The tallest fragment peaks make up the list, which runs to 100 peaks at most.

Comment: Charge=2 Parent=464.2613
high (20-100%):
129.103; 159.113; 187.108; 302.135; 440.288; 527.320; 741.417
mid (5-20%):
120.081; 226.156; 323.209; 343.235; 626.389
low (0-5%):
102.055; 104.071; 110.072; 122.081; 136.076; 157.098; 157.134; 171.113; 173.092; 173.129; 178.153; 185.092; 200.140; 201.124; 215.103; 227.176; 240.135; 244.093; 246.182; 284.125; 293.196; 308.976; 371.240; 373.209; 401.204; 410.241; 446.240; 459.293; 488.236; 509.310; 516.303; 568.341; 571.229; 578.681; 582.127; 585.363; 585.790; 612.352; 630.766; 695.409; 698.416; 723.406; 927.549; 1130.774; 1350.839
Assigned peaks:
157.098	internal-SP-CO
159.113	a2
185.092	internal-SP
187.108	b2
215.103	internal-VD
226.156	internal-PK
246.182	y2
284.125	b3-H2O
302.135	b3
323.209	internal-PPK
343.235	y3
373.209	a4
401.204	b4
410.241	internal-SPPK
440.288	y4
488.236	b5
509.310	y5-H2O
527.320	y5
626.389	y6
723.406	y7-H2O
741.417	y7
Hits: {"SVDVSPPKV": 0.99}
PTMs: none
Molecular formula: C41H70N10O14
Explained intensity: 82%
Cleavages seen: 6 of 8
Source protein: Protein AHNAK2 (AHNAK2, Q8IVF2)
Species: Homo sapiens
Precursor neutral mass: 926.508 Da
Residues the ladder does not order: S1-V2, K8-V9

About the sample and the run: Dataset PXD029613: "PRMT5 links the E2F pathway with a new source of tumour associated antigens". Sample organism: Homo sapiens. Immunopeptidomics of HLA class I peptides from HCT116 colon cancer cells treated with the PRMT5 inhibitor T1-44 or DMSO vehicle. The aim is to find retained-intron-derived peptides presented on MHC class I after PRMT5 inhibition. Sample conditions: strain: HCT116; material: colon cancer cells. Digestion protocol: none (no protease). Note that the instrument was Orbitrap Fusion Lumos.